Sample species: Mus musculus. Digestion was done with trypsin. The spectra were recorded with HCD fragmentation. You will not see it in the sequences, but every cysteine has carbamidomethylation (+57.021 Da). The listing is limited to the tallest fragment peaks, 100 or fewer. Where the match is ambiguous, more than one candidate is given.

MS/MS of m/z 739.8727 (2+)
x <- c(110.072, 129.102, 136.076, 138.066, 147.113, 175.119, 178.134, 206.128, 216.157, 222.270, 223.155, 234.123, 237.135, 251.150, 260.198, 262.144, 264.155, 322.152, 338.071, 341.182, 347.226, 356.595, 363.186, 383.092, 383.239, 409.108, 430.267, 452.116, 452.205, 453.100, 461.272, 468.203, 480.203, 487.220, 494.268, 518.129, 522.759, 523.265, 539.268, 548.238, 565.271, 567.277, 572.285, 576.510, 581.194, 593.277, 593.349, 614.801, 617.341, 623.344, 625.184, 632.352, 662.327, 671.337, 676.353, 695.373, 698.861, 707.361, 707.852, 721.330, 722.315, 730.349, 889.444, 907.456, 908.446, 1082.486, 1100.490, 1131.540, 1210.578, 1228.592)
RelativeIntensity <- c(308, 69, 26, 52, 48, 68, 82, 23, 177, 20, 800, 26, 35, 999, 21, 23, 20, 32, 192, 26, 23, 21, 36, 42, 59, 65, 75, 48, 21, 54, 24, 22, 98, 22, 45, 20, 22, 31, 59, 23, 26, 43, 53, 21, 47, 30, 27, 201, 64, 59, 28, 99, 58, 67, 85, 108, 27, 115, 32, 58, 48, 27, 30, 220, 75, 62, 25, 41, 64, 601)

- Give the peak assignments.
  147.11 [y1 +K], 363.19 [y3 +TD], 567.28 [y5 +GF], 695.37 [y6 +K], 907.46 [y8 +PD], 522.76 [y9^2 +H], 1131.54 [y10 +S], 1228.59 [y11 +P], 614.80 [y11^2], 671.34 [y12^2 +L], 251.15 [b2 +HL], 129.10 [y1-H2O], 889.44 [y8-H2O], 1210.58 [y11-H2O], 223.16 [a2], 322.15 [internal-PSH], 341.18 [internal-PDK], 662.33 [internal-PSHPDK], 110.07 [imm(H)]

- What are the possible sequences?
    HLPSHPDKGFTDK | secure

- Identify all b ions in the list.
  b2.

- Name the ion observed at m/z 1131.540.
  m/z 1131.540 is y10: the last 10 residues (SHPDKGFTDK), charge 1+.

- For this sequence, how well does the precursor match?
  The error is -0.4 ppm relative to the theoretical m/z of 739.8730.

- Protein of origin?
  Long-chain fatty acid transport protein 4 (Slc27a4, Q91VE0), residues 228 to 240.